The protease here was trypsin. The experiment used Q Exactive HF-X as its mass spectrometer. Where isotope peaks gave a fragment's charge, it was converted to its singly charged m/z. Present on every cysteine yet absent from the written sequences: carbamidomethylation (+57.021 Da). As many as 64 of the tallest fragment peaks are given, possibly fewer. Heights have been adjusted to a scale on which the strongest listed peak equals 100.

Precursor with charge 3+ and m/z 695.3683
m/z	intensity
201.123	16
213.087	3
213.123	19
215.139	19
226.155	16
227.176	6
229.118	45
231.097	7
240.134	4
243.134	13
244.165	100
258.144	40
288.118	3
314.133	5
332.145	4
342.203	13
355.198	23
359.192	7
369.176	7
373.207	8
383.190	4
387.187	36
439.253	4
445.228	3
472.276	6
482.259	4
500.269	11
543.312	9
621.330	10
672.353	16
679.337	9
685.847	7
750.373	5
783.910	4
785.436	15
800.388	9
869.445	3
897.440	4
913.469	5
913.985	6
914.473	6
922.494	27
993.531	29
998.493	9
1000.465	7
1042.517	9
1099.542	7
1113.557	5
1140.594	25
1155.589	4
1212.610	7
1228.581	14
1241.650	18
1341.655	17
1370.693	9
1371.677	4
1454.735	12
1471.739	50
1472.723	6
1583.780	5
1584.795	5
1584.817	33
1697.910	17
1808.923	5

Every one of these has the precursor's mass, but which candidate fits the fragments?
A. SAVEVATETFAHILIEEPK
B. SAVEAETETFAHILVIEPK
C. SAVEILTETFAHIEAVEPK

Candidate C.

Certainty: 99%
Ion assignments: int VE-CO at 201.123; int TE-H2O at 213.087; int LT at 215.139; y2-H2O at 226.155; int IL at 227.176; int VE at 229.118; int TE at 231.097; b3-H2O at 240.134; int EI at 243.134; y2 at 244.165; b3 at 258.144; int TET-H2O at 314.133; int TET at 332.145; int VEI at 342.203; y3-H2O at 355.198; a4 at 359.192; b4-H2O at 369.176; y3 at 373.207; b4 at 387.187; int LTET at 445.228; y4 at 472.276; b5-H2O at 482.259; b5 at 500.269; y5 at 543.312; y11^2 at 621.330; y6 at 672.353; y12^2 at 685.847; y14-H2O^2 at 783.910; y7 at 785.436; y16^2 at 913.985; y8 at 922.494; y9 at 993.531; y10 at 1140.594; y11 at 1241.650; y12 at 1370.693; y13 at 1471.739; y14 at 1584.817; y15 at 1697.910; y16-H2O at 1808.923